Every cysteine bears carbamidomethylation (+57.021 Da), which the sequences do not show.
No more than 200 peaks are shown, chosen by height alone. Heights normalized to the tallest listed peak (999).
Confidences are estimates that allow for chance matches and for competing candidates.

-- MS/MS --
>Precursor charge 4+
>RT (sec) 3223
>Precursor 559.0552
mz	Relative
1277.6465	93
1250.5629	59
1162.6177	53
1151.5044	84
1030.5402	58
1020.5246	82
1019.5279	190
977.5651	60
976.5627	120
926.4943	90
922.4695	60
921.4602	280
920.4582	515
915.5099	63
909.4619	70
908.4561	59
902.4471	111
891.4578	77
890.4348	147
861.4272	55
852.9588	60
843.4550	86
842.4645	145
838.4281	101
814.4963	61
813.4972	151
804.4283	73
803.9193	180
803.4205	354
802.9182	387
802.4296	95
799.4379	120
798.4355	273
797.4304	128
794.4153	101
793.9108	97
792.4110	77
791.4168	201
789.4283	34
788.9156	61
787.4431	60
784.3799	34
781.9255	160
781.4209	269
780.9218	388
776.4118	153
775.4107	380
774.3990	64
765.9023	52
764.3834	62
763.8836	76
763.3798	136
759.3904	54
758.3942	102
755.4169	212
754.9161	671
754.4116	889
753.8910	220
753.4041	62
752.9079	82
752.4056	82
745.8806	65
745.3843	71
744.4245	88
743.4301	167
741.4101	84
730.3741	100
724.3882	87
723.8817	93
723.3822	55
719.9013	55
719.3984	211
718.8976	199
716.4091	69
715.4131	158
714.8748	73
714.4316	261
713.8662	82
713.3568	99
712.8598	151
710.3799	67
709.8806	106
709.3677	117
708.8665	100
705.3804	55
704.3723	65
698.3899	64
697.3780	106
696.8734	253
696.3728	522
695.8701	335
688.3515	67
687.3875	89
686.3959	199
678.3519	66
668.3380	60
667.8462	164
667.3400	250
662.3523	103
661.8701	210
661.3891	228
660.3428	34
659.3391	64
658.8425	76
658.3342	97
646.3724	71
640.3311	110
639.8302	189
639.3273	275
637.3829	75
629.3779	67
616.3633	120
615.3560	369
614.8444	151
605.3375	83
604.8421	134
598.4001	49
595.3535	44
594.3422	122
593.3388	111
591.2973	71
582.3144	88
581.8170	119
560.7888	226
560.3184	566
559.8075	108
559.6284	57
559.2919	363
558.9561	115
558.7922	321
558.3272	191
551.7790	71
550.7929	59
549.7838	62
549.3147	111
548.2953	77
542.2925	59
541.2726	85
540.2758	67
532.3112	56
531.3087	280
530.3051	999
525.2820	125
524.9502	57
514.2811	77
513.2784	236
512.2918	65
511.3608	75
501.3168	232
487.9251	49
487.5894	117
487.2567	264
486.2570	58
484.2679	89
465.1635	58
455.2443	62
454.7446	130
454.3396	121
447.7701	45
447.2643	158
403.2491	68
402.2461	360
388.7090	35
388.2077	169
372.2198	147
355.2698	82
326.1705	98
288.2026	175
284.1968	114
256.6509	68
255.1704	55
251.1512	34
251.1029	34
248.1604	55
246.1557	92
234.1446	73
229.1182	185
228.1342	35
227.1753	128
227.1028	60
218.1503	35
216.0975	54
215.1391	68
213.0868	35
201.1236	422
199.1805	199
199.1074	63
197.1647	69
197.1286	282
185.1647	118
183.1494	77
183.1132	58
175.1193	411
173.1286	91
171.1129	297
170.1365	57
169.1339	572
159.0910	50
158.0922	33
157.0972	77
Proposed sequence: KLLVGSEDYGRDLTGVQNLR [99%]
Mods: none | Elemental formula: C96H161N29O32 | Backbone bonds with an ion: 14 of 19 | Protein match: Spectrin alpha chain, non-erythrocytic 1 (SPTAN1, Q13813) | Residues: 1784-1803 | Protein's organism: Homo sapiens | Measured neutral mass: 2232.192 Da | Residues whose order the peaks leave open: K1-L3, S6-E7, G10-D12
Matched peaks: 175.1193 (y1), 288.2026 (y2), 402.2461 (y3), 530.3051 (y4), 629.3779 (y5), 686.3959 (y6), 787.4431 (y7), 614.8444 (y11++), 696.3728 (y12++), 753.8910 (y13++), 890.4348 (y16++), 355.2698 (b3), 454.3396 (b4), 511.3608 (b5), 842.4645 (b8), 667.3400 (b12++), 723.8817 (b13++), 802.9182 (b15++), 158.0922 (y1-NH3), 512.2918 (y4-H2O), 513.2784 (y4-NH3), 169.1339 (b3-H2O++), 658.3342 (b12-H2O++), 793.9108 (b15-H2O++), 843.4550 (b16-H2O++), 465.1635 (internal EDYG), 403.2491 (y3 iso1), 514.2811 (y4-NH3 iso1), 531.3087 (y4 iso1), 532.3112 (y4 iso2), 667.8462 (b12++ iso1), 696.8734 (y12++ iso1), 697.3780 (y12++ iso2), 724.3882 (b13++ iso1), 794.4153 (b15-H2O++ iso1), 803.4205 (b15++ iso1), 803.9193 (b15++ iso2), 804.4283 (b15++ iso3)

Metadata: Species in the dataset: Homo sapiens and Mus musculus. Recorded for this sample: strain: hiPSC-derived induced neurons; material: induced neurons; time: 3 weeks; extract: postsynaptic density fraction. Cleaved with trypsin. The measurements used Q Exactive as the mass spectrometer and HCD for fragmentation.